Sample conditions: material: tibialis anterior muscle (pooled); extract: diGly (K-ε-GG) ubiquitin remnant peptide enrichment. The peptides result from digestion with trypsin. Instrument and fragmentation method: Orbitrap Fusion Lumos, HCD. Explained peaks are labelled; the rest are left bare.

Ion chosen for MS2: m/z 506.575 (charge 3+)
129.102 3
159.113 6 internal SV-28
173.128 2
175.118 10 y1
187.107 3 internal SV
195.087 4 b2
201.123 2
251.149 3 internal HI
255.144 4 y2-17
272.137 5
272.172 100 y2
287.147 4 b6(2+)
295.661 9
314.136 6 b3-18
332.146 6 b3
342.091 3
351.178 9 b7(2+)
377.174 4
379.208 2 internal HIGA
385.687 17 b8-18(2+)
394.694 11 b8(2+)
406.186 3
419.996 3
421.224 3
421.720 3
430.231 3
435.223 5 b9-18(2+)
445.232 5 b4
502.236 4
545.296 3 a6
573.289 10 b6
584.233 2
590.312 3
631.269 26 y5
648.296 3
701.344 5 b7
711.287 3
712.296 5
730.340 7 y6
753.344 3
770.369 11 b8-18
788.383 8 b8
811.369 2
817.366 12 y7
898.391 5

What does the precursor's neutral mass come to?
In daltons, 1516.703, from (m/z − 1.00728) × 3.

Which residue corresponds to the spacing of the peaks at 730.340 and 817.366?
Gap 87.026: serine (S), residue mass 87.032.

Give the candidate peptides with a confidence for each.
GHHIGAQSVEDDPR - secure

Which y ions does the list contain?
y1, y2, y5, y6 and y7.